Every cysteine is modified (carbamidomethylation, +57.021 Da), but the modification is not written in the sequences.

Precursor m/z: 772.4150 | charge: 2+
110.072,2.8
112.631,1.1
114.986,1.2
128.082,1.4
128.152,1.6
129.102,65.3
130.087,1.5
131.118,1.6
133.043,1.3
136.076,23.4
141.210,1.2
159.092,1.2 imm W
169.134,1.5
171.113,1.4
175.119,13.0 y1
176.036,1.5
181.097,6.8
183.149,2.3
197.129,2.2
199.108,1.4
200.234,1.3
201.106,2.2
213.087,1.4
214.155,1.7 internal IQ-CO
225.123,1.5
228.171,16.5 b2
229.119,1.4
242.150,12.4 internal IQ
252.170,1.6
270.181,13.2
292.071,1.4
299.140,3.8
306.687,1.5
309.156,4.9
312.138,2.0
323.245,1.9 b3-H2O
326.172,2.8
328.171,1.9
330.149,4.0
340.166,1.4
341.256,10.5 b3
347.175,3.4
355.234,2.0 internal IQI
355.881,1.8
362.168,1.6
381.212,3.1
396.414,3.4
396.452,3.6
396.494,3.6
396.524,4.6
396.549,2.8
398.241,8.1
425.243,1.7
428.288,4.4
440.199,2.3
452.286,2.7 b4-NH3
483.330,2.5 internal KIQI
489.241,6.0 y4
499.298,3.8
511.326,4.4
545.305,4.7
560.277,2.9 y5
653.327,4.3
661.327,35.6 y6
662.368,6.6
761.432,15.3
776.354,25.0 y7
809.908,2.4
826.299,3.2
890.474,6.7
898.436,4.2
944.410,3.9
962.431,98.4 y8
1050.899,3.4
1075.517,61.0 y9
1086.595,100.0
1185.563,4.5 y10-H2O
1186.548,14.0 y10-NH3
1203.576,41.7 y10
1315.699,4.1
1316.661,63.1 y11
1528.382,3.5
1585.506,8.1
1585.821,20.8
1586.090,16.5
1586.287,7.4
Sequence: VKIQIWDTAGQER
Conf.: 50%
Competing matches: VKLQIWDTAGQER [50%]
The I/L forms fit the peaks equally well.

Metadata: The biological source of the sample is Schistosoma mansoni. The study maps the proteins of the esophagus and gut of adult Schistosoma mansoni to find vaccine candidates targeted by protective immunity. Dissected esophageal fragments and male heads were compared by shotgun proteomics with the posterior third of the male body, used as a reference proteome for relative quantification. Sample details: material: esophageal fragment; time: adult, 45 days after mouse infection. Digestion was done with trypsin.